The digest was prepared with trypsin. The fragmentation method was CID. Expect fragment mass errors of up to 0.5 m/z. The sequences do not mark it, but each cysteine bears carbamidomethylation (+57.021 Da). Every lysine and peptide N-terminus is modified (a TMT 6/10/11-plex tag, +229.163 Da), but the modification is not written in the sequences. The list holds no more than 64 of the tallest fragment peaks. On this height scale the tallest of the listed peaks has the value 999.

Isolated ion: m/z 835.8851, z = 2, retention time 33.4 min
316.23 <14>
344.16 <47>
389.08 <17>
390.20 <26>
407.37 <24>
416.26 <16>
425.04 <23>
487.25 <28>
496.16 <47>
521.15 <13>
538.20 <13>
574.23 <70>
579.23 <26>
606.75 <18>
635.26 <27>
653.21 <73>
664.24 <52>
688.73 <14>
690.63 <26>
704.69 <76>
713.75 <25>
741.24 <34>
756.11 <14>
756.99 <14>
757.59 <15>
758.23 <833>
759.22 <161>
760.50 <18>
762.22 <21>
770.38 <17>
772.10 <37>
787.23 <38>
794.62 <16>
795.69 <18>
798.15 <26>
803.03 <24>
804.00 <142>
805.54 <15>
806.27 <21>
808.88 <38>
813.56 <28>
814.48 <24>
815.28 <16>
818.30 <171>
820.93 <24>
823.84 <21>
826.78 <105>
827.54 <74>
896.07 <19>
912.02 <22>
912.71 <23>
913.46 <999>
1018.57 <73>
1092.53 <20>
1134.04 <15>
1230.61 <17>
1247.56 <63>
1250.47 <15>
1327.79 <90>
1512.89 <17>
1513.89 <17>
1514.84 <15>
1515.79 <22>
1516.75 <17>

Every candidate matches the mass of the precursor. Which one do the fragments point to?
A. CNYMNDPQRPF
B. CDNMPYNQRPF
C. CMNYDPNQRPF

Final answer: C, CMNYDPNQRPF. Matched b and y ion counts: 5 for A, 2 for B and 7 for C.

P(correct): 98%
Interpreted peaks: 390.20 b1, 635.26 b3, 741.24 y6-NH3, 758.23 y6, 759.22 y6 M+1, 798.15 b4, 826.78 precursor-H2O²⁺, 913.46 b5, 1018.57 y8-H2O